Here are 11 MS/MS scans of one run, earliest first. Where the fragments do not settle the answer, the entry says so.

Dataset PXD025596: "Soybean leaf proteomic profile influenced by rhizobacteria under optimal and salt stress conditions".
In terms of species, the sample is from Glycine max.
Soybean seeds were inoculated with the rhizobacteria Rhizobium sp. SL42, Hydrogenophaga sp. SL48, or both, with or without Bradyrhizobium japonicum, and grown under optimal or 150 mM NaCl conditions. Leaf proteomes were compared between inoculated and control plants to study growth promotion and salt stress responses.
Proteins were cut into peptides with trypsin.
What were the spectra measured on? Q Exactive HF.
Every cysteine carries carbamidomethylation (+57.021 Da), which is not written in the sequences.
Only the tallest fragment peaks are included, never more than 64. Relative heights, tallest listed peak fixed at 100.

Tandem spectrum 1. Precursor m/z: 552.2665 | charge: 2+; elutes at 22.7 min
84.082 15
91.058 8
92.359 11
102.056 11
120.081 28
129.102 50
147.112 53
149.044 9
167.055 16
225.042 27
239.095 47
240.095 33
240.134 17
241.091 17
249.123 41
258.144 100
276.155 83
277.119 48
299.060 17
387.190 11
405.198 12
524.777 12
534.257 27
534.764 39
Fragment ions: -
Candidate sequences: no reliable match
Measured neutral mass: 1102.518 Da

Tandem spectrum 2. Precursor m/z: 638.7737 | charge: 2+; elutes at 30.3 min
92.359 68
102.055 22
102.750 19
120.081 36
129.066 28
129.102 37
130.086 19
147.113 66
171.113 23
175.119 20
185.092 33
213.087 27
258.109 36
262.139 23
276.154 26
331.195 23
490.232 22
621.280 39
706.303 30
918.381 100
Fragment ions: 102.055 -> immonium E; 129.066 -> b2; 175.119 -> y1; 258.109 -> b3; 490.232 -> y4; 706.303 -> y6; 918.381 -> y8
Candidate sequences:
1. AGETPDSESNNR [95%]
Elemental formula: C48H77N17O24
Measured neutral mass: 1275.533 Da

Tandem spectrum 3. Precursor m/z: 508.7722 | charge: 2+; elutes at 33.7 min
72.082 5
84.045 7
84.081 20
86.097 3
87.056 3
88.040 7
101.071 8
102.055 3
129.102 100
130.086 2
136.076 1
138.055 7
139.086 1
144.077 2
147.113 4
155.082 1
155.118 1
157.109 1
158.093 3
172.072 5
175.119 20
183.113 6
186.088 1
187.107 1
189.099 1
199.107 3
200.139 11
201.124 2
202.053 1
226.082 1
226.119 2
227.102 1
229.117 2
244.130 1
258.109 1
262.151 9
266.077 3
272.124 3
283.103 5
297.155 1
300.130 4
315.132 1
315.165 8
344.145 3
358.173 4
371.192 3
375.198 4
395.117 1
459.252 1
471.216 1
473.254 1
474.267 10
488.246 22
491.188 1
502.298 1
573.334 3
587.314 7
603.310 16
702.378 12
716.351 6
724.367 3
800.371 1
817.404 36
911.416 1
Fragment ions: 72.082 -> immonium V; 84.045 -> immonium E-H2O; 84.081 -> immonium K-NH3; 88.040 -> immonium D; 102.055 -> immonium E; 157.109 -> y1-H2O; 158.093 -> y1-NH3; 175.119 -> y1; 183.113 -> b2-NH3; 199.107 -> b4-NH3++; 200.139 -> b2; 297.155 -> b3-H2O; 315.165 -> b3; 344.145 -> int(DVE); 358.173 -> y3-NH3; 375.198 -> y3; 473.254 -> y8++; 474.267 -> y4; 603.310 -> y5; 702.378 -> y6; 800.371 -> y7-NH3; 817.404 -> y7
Candidate sequences:
1. AKDVEVAER [99%]
Elemental formula: C42H73N13O16
Measured neutral mass: 1015.530 Da

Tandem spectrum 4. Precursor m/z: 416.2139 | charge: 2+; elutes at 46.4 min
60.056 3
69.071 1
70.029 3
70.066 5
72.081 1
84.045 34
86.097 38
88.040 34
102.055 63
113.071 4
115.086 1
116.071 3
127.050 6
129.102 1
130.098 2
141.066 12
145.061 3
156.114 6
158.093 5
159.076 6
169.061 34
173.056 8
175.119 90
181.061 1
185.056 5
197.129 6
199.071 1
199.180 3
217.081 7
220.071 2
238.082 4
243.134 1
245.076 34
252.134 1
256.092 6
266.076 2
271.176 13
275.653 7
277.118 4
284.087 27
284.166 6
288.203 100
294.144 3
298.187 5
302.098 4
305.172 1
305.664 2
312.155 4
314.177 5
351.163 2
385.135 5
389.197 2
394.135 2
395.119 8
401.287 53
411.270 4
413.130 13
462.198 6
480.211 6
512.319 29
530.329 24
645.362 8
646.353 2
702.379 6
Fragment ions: 84.045 -> immonium E-H2O; 86.097 -> immonium L/I; 88.040 -> immonium D; 102.055 -> a1; 145.061 -> int(DG-CO); 158.093 -> y1-NH3; 173.056 -> int(DG); 175.119 -> y1; 217.081 -> a2; 243.134 -> int(EI); 245.076 -> b2; 271.176 -> y2-NH3; 284.087 -> b3-H2O; 288.203 -> y2; 302.098 -> b3; 401.287 -> y3; 413.130 -> b4-H2O; 512.319 -> y4-H2O; 530.329 -> y4; 702.379 -> y6
Candidate sequences:
1. EDGEIIR [55%]
2. something unlisted [45%]
Measured neutral mass: 830.413 Da

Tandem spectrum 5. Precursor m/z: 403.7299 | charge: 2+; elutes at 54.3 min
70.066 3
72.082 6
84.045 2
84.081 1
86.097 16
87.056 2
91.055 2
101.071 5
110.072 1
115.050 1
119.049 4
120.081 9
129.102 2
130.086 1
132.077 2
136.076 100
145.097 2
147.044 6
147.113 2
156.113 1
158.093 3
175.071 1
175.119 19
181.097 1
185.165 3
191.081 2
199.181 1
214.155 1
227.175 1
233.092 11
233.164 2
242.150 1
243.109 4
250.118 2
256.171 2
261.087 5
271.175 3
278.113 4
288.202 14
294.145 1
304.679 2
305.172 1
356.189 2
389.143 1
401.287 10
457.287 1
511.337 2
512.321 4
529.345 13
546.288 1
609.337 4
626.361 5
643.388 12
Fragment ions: -
Candidate sequences: unknown
Measured neutral mass: 805.445 Da

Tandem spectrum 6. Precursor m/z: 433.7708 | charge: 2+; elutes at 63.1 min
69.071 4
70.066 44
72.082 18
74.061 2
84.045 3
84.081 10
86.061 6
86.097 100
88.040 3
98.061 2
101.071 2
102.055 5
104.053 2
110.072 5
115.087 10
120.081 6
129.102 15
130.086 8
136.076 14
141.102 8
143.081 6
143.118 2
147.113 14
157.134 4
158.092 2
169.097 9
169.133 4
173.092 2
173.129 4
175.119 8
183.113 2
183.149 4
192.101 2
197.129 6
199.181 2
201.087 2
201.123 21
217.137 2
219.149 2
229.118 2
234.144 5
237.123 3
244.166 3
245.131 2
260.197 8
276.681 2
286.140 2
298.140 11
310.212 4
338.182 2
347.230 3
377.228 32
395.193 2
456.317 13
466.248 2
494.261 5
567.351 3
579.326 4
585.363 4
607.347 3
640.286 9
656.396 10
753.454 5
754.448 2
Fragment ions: 70.066 -> immonium P; 72.082 -> immonium V; 84.045 -> immonium E-H2O; 84.081 -> immonium K-NH3; 86.097 -> immonium L/I; 102.055 -> immonium E; 129.102 -> y1-H2O; 130.086 -> y1-NH3; 141.102 -> int(PA-CO); 147.113 -> y1; 169.097 -> int(PA); 169.133 -> int(PV-CO); 173.092 -> int(AE-CO); 183.149 -> a2; 197.129 -> int(PV); 201.087 -> int(AE); 260.197 -> y2; 298.140 -> int(PAE); 310.212 -> int(PVL); 377.228 -> y7++; 395.193 -> int(PAEP); 456.317 -> y4; 494.261 -> int(PAEPV); 567.351 -> y5-H2O; 585.363 -> y5; 607.347 -> b6; 656.396 -> y6; 753.454 -> y7
Candidate sequences:
1. IPAEPVLK [95%]
Elemental formula: C41H71N9O11
Measured neutral mass: 865.527 Da

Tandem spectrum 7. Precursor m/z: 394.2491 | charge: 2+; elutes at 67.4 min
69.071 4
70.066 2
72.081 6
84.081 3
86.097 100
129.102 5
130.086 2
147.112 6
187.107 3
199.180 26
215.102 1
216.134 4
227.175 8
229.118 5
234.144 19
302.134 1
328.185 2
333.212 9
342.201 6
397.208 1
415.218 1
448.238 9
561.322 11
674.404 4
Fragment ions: 72.081 -> immonium V; 84.081 -> immonium K-NH3; 86.097 -> immonium L/I; 129.102 -> y1-H2O; 130.086 -> y1-NH3; 147.112 -> y1; 187.107 -> int(VS); 199.180 -> a2; 215.102 -> int(DV); 216.134 -> y2-H2O; 227.175 -> b2; 229.118 -> int(ID); 234.144 -> y2; 302.134 -> int(DVS); 328.185 -> int(IDV); 333.212 -> y3; 342.201 -> int(LID); 415.218 -> int(IDVS); 448.238 -> y4; 561.322 -> y5; 674.404 -> y6
Candidate sequences:
1. ILIDVSK [95%]
Elemental formula: C36H66N8O11
Measured neutral mass: 786.484 Da

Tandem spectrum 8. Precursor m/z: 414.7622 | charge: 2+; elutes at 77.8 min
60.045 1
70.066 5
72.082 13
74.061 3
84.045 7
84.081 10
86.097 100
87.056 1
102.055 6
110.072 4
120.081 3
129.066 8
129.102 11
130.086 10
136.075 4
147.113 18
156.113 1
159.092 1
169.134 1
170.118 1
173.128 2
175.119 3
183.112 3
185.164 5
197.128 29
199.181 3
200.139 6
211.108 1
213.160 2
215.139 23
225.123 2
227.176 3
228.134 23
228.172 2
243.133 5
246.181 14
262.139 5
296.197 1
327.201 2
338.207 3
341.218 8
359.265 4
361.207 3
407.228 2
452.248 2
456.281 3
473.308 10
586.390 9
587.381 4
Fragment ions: 72.082 -> immonium V; 84.045 -> immonium E-H2O; 84.081 -> immonium K-NH3; 86.097 -> immonium L/I; 87.056 -> immonium N; 102.055 -> a1; 129.102 -> y1-H2O; 130.086 -> y1-NH3; 147.113 -> y1; 185.164 -> int(IV-CO); 199.181 -> int(IL-CO); 200.139 -> int(LN-CO); 213.160 -> int(IV); 215.139 -> a2; 225.123 -> b2-H2O; 227.176 -> int(IL); 228.134 -> int(LN); 228.172 -> y2-H2O; 243.133 -> b2; 246.181 -> y2; 327.201 -> int(NIV); 338.207 -> b3-H2O; 341.218 -> int(ILN); 359.265 -> y3; 452.248 -> b4-H2O; 456.281 -> y4-NH3; 473.308 -> y4; 586.390 -> y5
Candidate sequences:
1. EILNIVK [95%]
Elemental formula: C38H69N9O11
Measured neutral mass: 827.510 Da

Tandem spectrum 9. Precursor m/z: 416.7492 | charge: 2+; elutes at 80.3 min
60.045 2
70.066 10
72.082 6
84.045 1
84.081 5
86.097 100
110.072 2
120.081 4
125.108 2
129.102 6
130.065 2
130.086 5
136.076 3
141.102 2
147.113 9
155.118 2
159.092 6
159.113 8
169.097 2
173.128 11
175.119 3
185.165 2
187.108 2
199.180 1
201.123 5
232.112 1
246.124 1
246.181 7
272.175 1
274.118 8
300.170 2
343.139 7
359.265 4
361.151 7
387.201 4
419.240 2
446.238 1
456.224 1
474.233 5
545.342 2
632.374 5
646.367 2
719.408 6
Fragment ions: 60.045 -> immonium S; 72.082 -> immonium V; 84.081 -> immonium K-NH3; 86.097 -> immonium L/I; 129.102 -> y1-H2O; 130.086 -> y1-NH3; 147.113 -> y1; 159.092 -> immonium W; 173.128 -> a2; 201.123 -> b2; 246.124 -> int(SW-CO); 246.181 -> y2; 272.175 -> int(WL-CO); 274.118 -> int(SW); 300.170 -> int(WL); 343.139 -> int(SSW-H2O); 359.265 -> y3; 361.151 -> int(SSW); 387.201 -> int(SWL); 446.238 -> a4; 456.224 -> b4-H2O; 474.233 -> b4; 545.342 -> y4; 632.374 -> y5; 719.408 -> y6
Candidate sequences:
1. LSSWLVK [95%]
Elemental formula: C40H65N9O10
Measured neutral mass: 831.484 Da

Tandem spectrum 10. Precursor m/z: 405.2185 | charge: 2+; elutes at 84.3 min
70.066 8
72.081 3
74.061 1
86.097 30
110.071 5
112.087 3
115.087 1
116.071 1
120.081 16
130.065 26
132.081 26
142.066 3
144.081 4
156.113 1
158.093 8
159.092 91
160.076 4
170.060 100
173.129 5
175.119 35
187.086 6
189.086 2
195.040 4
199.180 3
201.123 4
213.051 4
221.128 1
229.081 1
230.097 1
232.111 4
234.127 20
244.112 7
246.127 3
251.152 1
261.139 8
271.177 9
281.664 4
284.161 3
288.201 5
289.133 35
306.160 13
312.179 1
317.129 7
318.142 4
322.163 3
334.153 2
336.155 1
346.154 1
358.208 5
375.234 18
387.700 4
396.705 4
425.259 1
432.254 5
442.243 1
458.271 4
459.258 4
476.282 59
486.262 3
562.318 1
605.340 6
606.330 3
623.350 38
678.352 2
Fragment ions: 74.061 -> immonium T; 86.097 -> immonium L/I; 112.087 -> immonium R-NH3; 120.081 -> immonium F; 158.093 -> a2; 175.119 -> y1; 271.177 -> y2-NH3; 288.201 -> y2; 312.179 -> y5++; 318.142 -> int(FST-H2O); 336.155 -> int(FST); 458.271 -> y4-H2O; 459.258 -> y4-NH3; 476.282 -> y4; 605.340 -> y5-H2O; 606.330 -> y5-NH3; 623.350 -> y5
Candidate sequences:
1. ANFSTLR selected as M+1 [35%]
2. HAPSELR [5%]
3. something unlisted [60%]
Measured neutral mass: 808.422 Da (M+1 peak)

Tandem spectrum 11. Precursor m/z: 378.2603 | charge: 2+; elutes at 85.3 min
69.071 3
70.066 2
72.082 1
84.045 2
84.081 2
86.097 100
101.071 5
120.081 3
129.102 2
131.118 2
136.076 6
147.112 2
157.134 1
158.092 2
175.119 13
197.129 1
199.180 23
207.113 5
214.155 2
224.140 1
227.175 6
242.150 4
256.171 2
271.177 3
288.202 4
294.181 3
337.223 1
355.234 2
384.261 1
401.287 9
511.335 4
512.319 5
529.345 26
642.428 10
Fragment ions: 86.097 -> immonium L/I; 158.092 -> y1-NH3; 175.119 -> y1; 199.180 -> a2; 227.175 -> b2; 242.150 -> int(IAG); 271.177 -> y2-NH3; 288.202 -> y2; 337.223 -> b4-H2O; 355.234 -> b4; 384.261 -> y3-NH3; 401.287 -> y3; 512.319 -> y5-NH3; 529.345 -> y5; 642.428 -> y6
Candidate sequences:
1. LIAGLLR [30%]
2. LIALGLR [25%]
3. IIIGIAR [10%]
4. something unlisted [35%]
Measured neutral mass: 754.506 Da